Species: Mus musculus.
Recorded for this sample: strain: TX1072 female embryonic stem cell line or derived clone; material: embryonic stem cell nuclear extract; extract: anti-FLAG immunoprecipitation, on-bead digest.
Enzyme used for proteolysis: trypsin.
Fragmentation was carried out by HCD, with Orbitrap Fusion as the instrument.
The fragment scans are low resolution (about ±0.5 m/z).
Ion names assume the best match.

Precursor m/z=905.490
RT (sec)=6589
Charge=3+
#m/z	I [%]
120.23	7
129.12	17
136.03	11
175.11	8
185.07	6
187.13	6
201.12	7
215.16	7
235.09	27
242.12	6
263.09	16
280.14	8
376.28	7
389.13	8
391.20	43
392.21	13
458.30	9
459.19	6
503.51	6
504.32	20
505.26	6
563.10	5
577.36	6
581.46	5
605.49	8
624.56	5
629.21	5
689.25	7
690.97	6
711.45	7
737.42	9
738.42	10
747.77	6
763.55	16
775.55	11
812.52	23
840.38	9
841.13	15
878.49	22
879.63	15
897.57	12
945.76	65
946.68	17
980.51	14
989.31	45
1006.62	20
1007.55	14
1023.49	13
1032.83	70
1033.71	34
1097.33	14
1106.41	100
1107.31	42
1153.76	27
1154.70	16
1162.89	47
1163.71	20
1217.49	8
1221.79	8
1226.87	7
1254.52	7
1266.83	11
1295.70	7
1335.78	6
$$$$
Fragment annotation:
175.11 y1
201.12 y3^2
458.30 y4
605.49 y5
763.55 y7
878.49 y8
1006.62 y9
1153.76 y10
577.36 y10^2
1266.83 y11
840.38 y15^2
945.76 y17^2
989.31 y18^2
1032.83 y19^2
1106.41 y20^2
1162.89 y21^2
775.55 y21^3
1226.87 y22^2
263.09 b2
391.20 b3
504.32 b4
738.42 b6
1335.78 b12
1097.33 y20-H2O^2
235.09 a2
120.23 imm(F)
392.21 b3 13C
505.26 b4 13C
879.63 y8 13C
1007.55 y9 13C
1154.70 y10 13C
Sequence: DFQLFSSPLGKDLLFKDSAFGLLR
Confidence: almost certain, 99%
Backbone bonds with an ion: 17 of 23
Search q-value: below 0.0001
Taxon: Mus musculus